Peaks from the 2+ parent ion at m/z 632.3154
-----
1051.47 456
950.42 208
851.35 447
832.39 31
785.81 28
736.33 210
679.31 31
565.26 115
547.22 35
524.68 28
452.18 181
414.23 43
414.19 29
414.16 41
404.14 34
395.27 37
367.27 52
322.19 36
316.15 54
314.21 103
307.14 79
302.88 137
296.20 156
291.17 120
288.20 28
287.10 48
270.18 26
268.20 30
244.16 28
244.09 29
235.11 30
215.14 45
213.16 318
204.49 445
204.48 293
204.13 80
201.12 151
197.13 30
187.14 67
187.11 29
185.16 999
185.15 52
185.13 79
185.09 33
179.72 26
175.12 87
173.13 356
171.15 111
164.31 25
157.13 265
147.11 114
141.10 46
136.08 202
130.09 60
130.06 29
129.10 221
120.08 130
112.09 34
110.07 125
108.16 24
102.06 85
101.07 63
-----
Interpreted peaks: 147.11 -> y1+ +K, 204.13 -> y2+ +G, 291.17 -> y3+ +S, 679.31 -> y6+ +N(deam)IC(cam), 736.33 -> y7+ +G, 851.35 -> y8+ +D, 950.42 -> y9+ +V, 1051.47 -> y10+ +T, 213.16 -> b2+ +VI, 314.21 -> b3+ +T, 129.10 -> y1-H2O+, 130.09 -> y1-NH3+, 187.11 -> y2-NH3+, 296.20 -> b3-H2O+, 395.27 -> b4-H2O+, 185.16 -> a2+, 173.13 -> internal TV-CO, 187.14 -> internal IT-CO, 197.13 -> internal IT-H2O, 201.12 -> internal TV, 215.14 -> internal IT, 316.15 -> internal TVD
Putative peptide: VITVDGN(deam)IC(cam)SGK (0.35); alternatively anything else (0.65)

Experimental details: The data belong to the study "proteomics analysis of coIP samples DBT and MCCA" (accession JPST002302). This one is from Mus musculus. Conditions of this sample: genotype: wild type; treatment: anti-MCCA antibody pull-down. Cleaved with trypsin. The instrument in this experiment was Q Exactive; ions were fragmented by HCD.